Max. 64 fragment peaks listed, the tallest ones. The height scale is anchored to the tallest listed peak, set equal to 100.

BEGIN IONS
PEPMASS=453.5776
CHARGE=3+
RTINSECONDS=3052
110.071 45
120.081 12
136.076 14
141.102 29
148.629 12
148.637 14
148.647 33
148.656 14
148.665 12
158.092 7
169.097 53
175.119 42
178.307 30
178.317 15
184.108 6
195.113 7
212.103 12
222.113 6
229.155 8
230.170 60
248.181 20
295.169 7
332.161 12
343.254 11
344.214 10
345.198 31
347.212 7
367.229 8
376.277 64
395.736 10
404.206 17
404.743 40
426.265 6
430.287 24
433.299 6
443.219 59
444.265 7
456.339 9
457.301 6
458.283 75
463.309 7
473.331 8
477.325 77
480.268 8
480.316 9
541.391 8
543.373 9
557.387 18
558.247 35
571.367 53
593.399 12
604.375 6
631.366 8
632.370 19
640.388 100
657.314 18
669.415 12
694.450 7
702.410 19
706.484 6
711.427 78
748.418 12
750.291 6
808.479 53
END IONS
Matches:
#1 [+229.1629]-DIIMVDHMR (99%)
Mods: a TMT 6/10/11-plex tag on the N-terminus
Chemical formula: C55[13C]4H100N15[15N]O16S2
Theoretical neutral mass: 1357.7049 Da
Mass error: +4.4 ppm
Explained intensity: 33%
Cleavages seen: 7 of 8
Neutral mass: 1357.711 Da
Order not shown by the fragments: H7-M8
Peak labels: y1 +R at 175.12 | y3 +HM at 443.22 | y3++ at 222.11 | y4 +D at 558.25 | y5 +V at 657.31 | b1 +[+229.1629]-D at 345.20 | b2 +I at 458.28 | b3 +I at 571.37 | b4 +M at 702.41 | y1-NH3 at 158.09 | a2 at 430.29 | a3 at 543.37 | imm. H at 110.07 | intact tag at 230.17

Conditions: Sample: Arabidopsis thaliana. Sample details: strain: Col-4; material: seedlings; genotype: wild type; medium: half-strength Murashige and Skoog, 1% sucrose, agar; fraction: 5. The proteins had been digested by trypsin. Instrument: Orbitrap Fusion Lumos (fragmentation by HCD).